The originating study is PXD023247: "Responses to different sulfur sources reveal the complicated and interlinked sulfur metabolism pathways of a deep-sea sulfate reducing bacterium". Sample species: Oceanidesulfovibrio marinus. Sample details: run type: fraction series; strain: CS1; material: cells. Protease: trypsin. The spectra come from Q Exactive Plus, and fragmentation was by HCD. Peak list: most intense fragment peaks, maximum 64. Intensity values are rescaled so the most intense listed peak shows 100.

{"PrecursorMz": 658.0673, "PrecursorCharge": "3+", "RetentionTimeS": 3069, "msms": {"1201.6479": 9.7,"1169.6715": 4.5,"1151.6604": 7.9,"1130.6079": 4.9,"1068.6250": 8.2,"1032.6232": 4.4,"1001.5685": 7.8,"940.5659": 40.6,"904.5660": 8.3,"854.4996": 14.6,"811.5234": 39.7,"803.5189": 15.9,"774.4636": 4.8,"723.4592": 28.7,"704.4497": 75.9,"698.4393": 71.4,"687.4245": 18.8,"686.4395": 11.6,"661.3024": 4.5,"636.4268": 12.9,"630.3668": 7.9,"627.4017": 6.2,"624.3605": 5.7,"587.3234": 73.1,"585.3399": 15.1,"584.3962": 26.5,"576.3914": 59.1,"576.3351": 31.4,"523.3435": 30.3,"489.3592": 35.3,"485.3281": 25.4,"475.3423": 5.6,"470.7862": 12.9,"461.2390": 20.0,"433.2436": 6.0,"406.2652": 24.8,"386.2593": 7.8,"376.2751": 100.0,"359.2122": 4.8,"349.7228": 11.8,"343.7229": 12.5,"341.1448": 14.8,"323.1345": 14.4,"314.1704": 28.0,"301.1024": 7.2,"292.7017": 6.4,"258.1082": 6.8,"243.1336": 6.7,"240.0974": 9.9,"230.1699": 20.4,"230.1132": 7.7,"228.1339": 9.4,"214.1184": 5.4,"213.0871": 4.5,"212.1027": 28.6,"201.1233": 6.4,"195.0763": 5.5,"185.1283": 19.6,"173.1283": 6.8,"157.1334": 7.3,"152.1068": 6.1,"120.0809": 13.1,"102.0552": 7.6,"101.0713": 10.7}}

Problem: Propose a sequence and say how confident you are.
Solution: [+229.1629]-GVVVNIEQTVQSIK[+229.1629] (near certain, 99%)

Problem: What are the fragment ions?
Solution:
376.28,y1
489.36,y2
576.39,y3
704.45,y4
803.52,y5
904.57,y6
1032.62,y7
386.26,b2
485.33,b3
584.40,b4
698.44,b5
811.52,b6
940.57,b7
1068.63,b8
1169.67,b9
686.44,y4-H2O
687.42,y4-NH3
343.72,y4-H2O 2+
1151.66,b9-H2O
173.13,TV-CO internal
201.12,TV internal
212.10,QT-H2O internal
214.12,VN internal
228.13,NI internal
230.11,QT internal
240.10,EQ-H2O internal
243.13,IE internal
258.11,EQ internal
101.07,imm(Q)
102.06,imm(E)
230.17,tag ion

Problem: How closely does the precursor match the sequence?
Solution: Compared with the calculated m/z (658.0663), the error amounts to +1.5 ppm.

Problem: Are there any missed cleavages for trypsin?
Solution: No missed sites.

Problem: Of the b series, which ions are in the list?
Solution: b2, b3, b4, b5, b6, b7, b8 and b9.